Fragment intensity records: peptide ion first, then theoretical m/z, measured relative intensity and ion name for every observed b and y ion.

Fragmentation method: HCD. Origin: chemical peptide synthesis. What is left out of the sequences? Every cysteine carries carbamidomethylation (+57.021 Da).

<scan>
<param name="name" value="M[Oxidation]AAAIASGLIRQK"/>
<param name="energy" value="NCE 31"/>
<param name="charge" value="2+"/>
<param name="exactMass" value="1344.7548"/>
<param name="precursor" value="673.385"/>
<data>
<Peak mz="147.113" intensity="18" ion="y1"/>
<Peak mz="219.080" intensity="57" ion="b2"/>
<Peak mz="275.171" intensity="2" ion="y2"/>
<Peak mz="290.117" intensity="49" ion="b3"/>
<Peak mz="361.154" intensity="59" ion="b4"/>
<Peak mz="431.272" intensity="11" ion="y3"/>
<Peak mz="436.769" intensity="2" ion="y8++"/>
<Peak mz="474.238" intensity="19" ion="b5"/>
<Peak mz="493.311" intensity="5" ion="y9++"/>
<Peak mz="528.830" intensity="9" ion="y10++"/>
<Peak mz="544.357" intensity="9" ion="y4"/>
<Peak mz="545.275" intensity="6" ion="b6"/>
<Peak mz="564.348" intensity="12" ion="y11++"/>
<Peak mz="599.867" intensity="3" ion="y12++"/>
<Peak mz="657.441" intensity="3" ion="y5"/>
<Peak mz="714.462" intensity="21" ion="y6"/>
<Peak mz="801.494" intensity="42" ion="y7"/>
<Peak mz="872.531" intensity="100" ion="y8"/>
<Peak mz="985.615" intensity="46" ion="y9"/>
<Peak mz="1056.652" intensity="42" ion="y10"/>
<Peak mz="1071.598" intensity="3" ion="b11"/>
<Peak mz="1127.690" intensity="21" ion="y11"/>
<Peak mz="1198.727" intensity="5" ion="y12"/>
</data>
</scan>

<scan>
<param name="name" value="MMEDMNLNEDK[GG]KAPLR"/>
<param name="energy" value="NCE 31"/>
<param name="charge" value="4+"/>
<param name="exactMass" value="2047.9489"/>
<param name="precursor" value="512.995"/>
<data>
<Peak mz="175.119" intensity="11" ion="y1"/>
<Peak mz="193.132" intensity="5" ion="y3++"/>
<Peak mz="228.650" intensity="2" ion="y4++"/>
<Peak mz="263.088" intensity="15" ion="b2"/>
<Peak mz="276.180" intensity="2" ion="y6+++"/>
<Peak mz="288.203" intensity="3" ion="y2"/>
<Peak mz="292.698" intensity="2" ion="y5++"/>
<Peak mz="385.256" intensity="47" ion="y3"/>
<Peak mz="392.131" intensity="5" ion="b3"/>
<Peak mz="413.767" intensity="27" ion="y6++"/>
<Peak mz="433.246" intensity="3" ion="y10+++"/>
<Peak mz="456.293" intensity="33" ion="y4"/>
<Peak mz="471.280" intensity="16" ion="y7++"/>
<Peak mz="507.158" intensity="30" ion="b4"/>
<Peak mz="535.801" intensity="33" ion="y8++"/>
<Peak mz="553.282" intensity="1" ion="y13+++"/>
<Peak mz="592.823" intensity="100" ion="y9++"/>
<Peak mz="638.198" intensity="8" ion="b5"/>
<Peak mz="639.977" intensity="4" ion="y15+++"/>
<Peak mz="649.365" intensity="40" ion="y10++"/>
<Peak mz="706.386" intensity="26" ion="y11++"/>
<Peak mz="752.241" intensity="10" ion="b6"/>
<Peak mz="771.906" intensity="12" ion="y12++"/>
<Peak mz="826.526" intensity="5" ion="y6"/>
<Peak mz="829.420" intensity="18" ion="y13++"/>
<Peak mz="865.325" intensity="2" ion="b7"/>
<Peak mz="893.941" intensity="11" ion="y14++"/>
<Peak mz="941.553" intensity="4" ion="y7"/>
<Peak mz="1070.595" intensity="2" ion="y8"/>
<Peak mz="1184.638" intensity="2" ion="y9"/>
</data>
</scan>

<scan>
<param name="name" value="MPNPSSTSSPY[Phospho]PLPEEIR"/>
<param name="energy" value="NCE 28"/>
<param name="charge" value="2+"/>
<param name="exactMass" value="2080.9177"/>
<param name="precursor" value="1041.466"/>
<data>
<Peak mz="175.119" intensity="16" ion="y1"/>
<Peak mz="229.101" intensity="8" ion="b2"/>
<Peak mz="288.203" intensity="15" ion="y2"/>
<Peak mz="343.143" intensity="31" ion="b3"/>
<Peak mz="417.246" intensity="6" ion="y3"/>
<Peak mz="527.228" intensity="7" ion="b5"/>
<Peak mz="614.260" intensity="6" ion="b6"/>
<Peak mz="640.800" intensity="4" ion="y10++"/>
<Peak mz="643.341" intensity="52" ion="y5"/>
<Peak mz="715.308" intensity="5" ion="b7"/>
<Peak mz="802.340" intensity="6" ion="b8"/>
<Peak mz="853.478" intensity="37" ion="y7"/>
<Peak mz="870.398" intensity="60" ion="y15++"/>
<Peak mz="889.372" intensity="19" ion="b9"/>
<Peak mz="927.419" intensity="23" ion="y16++"/>
<Peak mz="975.946" intensity="21" ion="y17++"/>
<Peak mz="1193.560" intensity="100" ion="y9"/>
<Peak mz="1280.592" intensity="38" ion="y10"/>
<Peak mz="1367.624" intensity="34" ion="y11"/>
<Peak mz="1439.591" intensity="6" ion="b13"/>
<Peak mz="1468.672" intensity="17" ion="y12"/>
<Peak mz="1555.704" intensity="14" ion="y13"/>
<Peak mz="1642.736" intensity="7" ion="y14"/>
<Peak mz="1739.789" intensity="28" ion="y15"/>
</data>
</scan>

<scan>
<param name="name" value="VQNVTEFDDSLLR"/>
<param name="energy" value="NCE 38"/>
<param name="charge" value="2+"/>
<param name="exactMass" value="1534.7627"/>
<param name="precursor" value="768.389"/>
<data>
<Peak mz="175.119" intensity="100" ion="y1"/>
<Peak mz="228.134" intensity="76" ion="b2"/>
<Peak mz="288.203" intensity="6" ion="y2"/>
<Peak mz="342.177" intensity="55" ion="b3"/>
<Peak mz="441.246" intensity="4" ion="b4"/>
<Peak mz="488.319" intensity="56" ion="y4"/>
<Peak mz="603.346" intensity="34" ion="y5"/>
<Peak mz="718.373" intensity="15" ion="y6"/>
<Peak mz="865.441" intensity="30" ion="y7"/>
<Peak mz="994.484" intensity="25" ion="y8"/>
<Peak mz="1095.532" intensity="51" ion="y9"/>
<Peak mz="1194.600" intensity="17" ion="y10"/>
<Peak mz="1308.643" intensity="21" ion="y11"/>
</data>
</scan>

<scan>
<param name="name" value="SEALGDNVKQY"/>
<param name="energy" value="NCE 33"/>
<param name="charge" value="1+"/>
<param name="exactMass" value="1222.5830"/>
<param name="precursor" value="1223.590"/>
<data>
<Peak mz="217.082" intensity="20" ion="b2"/>
<Peak mz="288.119" intensity="83" ion="b3"/>
<Peak mz="310.140" intensity="25" ion="y2"/>
<Peak mz="401.203" intensity="22" ion="b4"/>
<Peak mz="438.235" intensity="100" ion="y3"/>
<Peak mz="458.225" intensity="11" ion="b5"/>
<Peak mz="537.303" intensity="13" ion="y4"/>
<Peak mz="573.251" intensity="33" ion="b6"/>
<Peak mz="651.346" intensity="21" ion="y5"/>
<Peak mz="687.294" intensity="47" ion="b7"/>
<Peak mz="766.373" intensity="5" ion="y6"/>
<Peak mz="786.363" intensity="89" ion="b8"/>
<Peak mz="823.394" intensity="29" ion="y7"/>
<Peak mz="914.458" intensity="15" ion="b9"/>
<Peak mz="936.479" intensity="16" ion="y8"/>
<Peak mz="1007.516" intensity="20" ion="y9"/>
<Peak mz="1042.516" intensity="89" ion="b10"/>
</data>
</scan>

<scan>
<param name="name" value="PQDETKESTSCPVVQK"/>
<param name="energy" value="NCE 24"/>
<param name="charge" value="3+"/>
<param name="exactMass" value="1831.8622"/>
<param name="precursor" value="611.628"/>
<data>
<Peak mz="147.113" intensity="9" ion="y1"/>
<Peak mz="226.119" intensity="27" ion="b2"/>
<Peak mz="275.171" intensity="9" ion="y2"/>
<Peak mz="414.690" intensity="18" ion="b7++"/>
<Peak mz="458.206" intensity="18" ion="b8++"/>
<Peak mz="470.188" intensity="9" ion="b4"/>
<Peak mz="570.361" intensity="36" ion="y5"/>
<Peak mz="632.262" intensity="9" ion="b11++"/>
<Peak mz="682.348" intensity="9" ion="y12++"/>
<Peak mz="730.322" intensity="9" ion="b13++"/>
<Peak mz="730.392" intensity="9" ion="y6"/>
<Peak mz="746.869" intensity="9" ion="y13++"/>
<Peak mz="779.856" intensity="9" ion="b14++"/>
<Peak mz="804.383" intensity="100" ion="y14++"/>
<Peak mz="817.424" intensity="27" ion="y7"/>
<Peak mz="843.886" intensity="9" ion="b15++"/>
<Peak mz="868.412" intensity="27" ion="y15++"/>
<Peak mz="918.471" intensity="9" ion="y8"/>
<Peak mz="1005.503" intensity="9" ion="y9"/>
</data>
</scan>

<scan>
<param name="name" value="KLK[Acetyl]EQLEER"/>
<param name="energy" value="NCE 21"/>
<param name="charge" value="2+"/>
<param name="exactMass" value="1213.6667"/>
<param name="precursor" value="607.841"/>
<data>
<Peak mz="175.119" intensity="37" ion="y1"/>
<Peak mz="242.186" intensity="12" ion="b2"/>
<Peak mz="304.162" intensity="100" ion="y2"/>
<Peak mz="412.292" intensity="12" ion="b3"/>
<Peak mz="487.251" intensity="17" ion="y7++"/>
<Peak mz="543.793" intensity="44" ion="y8++"/>
<Peak mz="546.288" intensity="11" ion="y4"/>
<Peak mz="674.347" intensity="17" ion="y5"/>
<Peak mz="803.389" intensity="62" ion="y6"/>
<Peak mz="911.520" intensity="85" ion="b7"/>
<Peak mz="973.495" intensity="85" ion="y7"/>
<Peak mz="1040.562" intensity="12" ion="b8"/>
<Peak mz="1086.579" intensity="95" ion="y8"/>
</data>
</scan>

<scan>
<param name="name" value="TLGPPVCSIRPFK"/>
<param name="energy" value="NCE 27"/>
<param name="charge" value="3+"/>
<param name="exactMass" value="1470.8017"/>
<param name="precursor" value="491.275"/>
<data>
<Peak mz="147.113" intensity="1" ion="y1"/>
<Peak mz="215.139" intensity="14" ion="b2"/>
<Peak mz="272.160" intensity="3" ion="b3"/>
<Peak mz="391.234" intensity="3" ion="y3"/>
<Peak mz="547.335" intensity="2" ion="y4"/>
<Peak mz="552.305" intensity="17" ion="y9++"/>
<Peak mz="600.832" intensity="27" ion="y10++"/>
<Peak mz="629.342" intensity="100" ion="y11++"/>
<Peak mz="685.884" intensity="3" ion="y12++"/>
<Peak mz="747.451" intensity="3" ion="y6"/>
<Peak mz="907.482" intensity="7" ion="y7"/>
<Peak mz="1006.550" intensity="3" ion="y8"/>
<Peak mz="1103.603" intensity="14" ion="y9"/>
</data>
</scan>